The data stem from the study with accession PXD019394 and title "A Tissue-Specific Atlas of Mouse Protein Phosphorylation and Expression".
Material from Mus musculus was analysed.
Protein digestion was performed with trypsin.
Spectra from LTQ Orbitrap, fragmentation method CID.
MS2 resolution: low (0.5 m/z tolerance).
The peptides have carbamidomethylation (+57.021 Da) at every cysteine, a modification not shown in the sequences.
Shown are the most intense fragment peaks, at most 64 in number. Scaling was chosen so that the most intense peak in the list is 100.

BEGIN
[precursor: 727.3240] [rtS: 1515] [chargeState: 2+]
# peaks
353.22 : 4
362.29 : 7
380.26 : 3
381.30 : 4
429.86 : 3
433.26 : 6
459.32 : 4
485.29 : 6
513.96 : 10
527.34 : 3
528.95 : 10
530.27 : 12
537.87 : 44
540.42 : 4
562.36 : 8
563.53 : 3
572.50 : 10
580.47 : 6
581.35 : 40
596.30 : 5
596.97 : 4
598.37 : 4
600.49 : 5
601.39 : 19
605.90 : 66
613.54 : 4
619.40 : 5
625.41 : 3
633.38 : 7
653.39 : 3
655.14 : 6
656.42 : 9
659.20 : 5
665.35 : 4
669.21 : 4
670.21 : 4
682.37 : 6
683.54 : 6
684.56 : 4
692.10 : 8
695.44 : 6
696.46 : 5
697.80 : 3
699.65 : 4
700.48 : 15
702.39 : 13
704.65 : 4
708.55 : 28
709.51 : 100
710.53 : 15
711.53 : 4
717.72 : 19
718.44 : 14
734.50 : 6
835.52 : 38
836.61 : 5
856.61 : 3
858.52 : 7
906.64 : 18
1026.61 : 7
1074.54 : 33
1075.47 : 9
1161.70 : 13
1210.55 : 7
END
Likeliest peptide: MEETQDSSSSKPK (40%) / other (60%)
Precursor neutral mass: 1452.633 Da
Interpreted peaks: 459.32 y4+ | 633.38 y6+ +SS | 835.52 y8+ +DS | 619.40 b5+ | 1210.55 b11+ | 605.90 b11++ | 702.39 y7-H2O+ | 601.39 b5-H2O+ | 718.44 precursor-H2O++ | 836.61 y8+ 13C